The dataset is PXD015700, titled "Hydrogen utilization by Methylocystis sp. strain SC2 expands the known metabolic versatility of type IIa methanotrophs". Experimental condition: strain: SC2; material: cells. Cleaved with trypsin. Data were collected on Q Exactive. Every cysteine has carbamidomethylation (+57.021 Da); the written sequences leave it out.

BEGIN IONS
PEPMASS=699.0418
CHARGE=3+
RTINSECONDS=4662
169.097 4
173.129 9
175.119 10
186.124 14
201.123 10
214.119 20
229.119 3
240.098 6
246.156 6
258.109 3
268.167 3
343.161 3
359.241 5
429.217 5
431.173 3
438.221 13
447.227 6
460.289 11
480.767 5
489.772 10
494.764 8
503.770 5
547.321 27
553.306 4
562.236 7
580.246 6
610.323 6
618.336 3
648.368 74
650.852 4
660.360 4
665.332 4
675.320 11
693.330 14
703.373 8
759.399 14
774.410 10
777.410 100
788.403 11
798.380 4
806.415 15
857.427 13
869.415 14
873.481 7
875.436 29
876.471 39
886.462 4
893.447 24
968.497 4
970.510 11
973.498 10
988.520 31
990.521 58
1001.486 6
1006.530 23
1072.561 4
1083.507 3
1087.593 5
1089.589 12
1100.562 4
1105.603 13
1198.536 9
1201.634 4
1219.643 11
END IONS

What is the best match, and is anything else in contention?
EQGQHILSIVNVETSTIAR (confidence 0.99)

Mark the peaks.
int LS-CO = 173.129 | y1 = 175.119 | int VN-CO = 186.124 | int LS = 201.123 | int VN = 214.119 | int VE = 229.119 | b2-H2O = 240.098 | y2 = 246.156 | b2 = 258.109 | int NVE = 343.161 | y3 = 359.241 | b8-H2O++ = 438.221 | b8++ = 447.227 | y4 = 460.289 | b9-H2O++ = 494.764 | b9++ = 503.770 | y5 = 547.321 | b10++ = 553.306 | b5-H2O = 562.236 | b5 = 580.246 | b11++ = 610.323 | y6 = 648.368 | b12-H2O++ = 650.852 | a6 = 665.332 | b6-H2O = 675.320 | b6 = 693.330 | y7-H2O = 759.399 | y7 = 777.410 | b7-H2O = 788.403 | b7 = 806.415 | b8-H2O = 875.436 | y8 = 876.471 | b8 = 893.447 | y9-NH3 = 973.498 | b9-H2O = 988.520 | y9 = 990.521 | b9 = 1006.530 | y10-NH3 = 1072.561 | b10-H2O = 1087.593 | y10 = 1089.589 | b10 = 1105.603 | b11-H2O = 1201.634 | b11 = 1219.643

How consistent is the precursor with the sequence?
Error -1.6 ppm vs. calculated m/z 699.0429.

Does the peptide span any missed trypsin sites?
No.